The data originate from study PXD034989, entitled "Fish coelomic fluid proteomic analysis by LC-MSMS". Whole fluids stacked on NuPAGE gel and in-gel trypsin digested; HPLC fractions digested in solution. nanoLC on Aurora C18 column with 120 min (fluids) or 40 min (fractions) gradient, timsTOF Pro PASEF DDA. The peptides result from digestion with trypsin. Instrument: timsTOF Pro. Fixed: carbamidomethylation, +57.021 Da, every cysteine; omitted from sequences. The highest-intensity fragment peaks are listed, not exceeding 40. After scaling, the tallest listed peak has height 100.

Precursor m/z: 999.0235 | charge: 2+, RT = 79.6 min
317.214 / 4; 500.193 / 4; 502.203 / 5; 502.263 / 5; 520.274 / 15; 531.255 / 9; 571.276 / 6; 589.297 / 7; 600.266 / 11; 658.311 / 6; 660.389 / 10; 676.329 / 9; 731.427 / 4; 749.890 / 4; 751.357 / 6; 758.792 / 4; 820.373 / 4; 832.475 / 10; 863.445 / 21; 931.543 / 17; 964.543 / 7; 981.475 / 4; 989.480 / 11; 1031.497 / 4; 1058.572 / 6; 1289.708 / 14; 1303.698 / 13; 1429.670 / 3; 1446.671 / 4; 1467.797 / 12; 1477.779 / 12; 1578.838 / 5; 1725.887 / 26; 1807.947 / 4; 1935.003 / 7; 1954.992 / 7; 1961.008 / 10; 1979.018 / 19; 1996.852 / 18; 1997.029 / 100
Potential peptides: {"ATVFTSSGSDIVTAELTGIK": "almost certain, 99%"}
Formula: C87H145N21O32
Mass error: -2.0 ppm
Bonds covered: 9 of 19
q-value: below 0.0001
Precursor neutral mass: 1996.032 Da
Order taken from the database: A1-V3, F4-T5, S9-I11, E15-T17, G18-K20
Peak identities: y3 (317.214), y6 (660.389), y7 (731.427), y8 (832.475), y9 (931.543), y13 (1303.698), y15 (1477.779), y17 (1725.887), y17++ (863.445), b5 (520.274), b8 (751.357), b5-H2O (502.263), b6-H2O (589.297), b7-H2O (676.329), b9-H2O (820.373), parent (1997.029)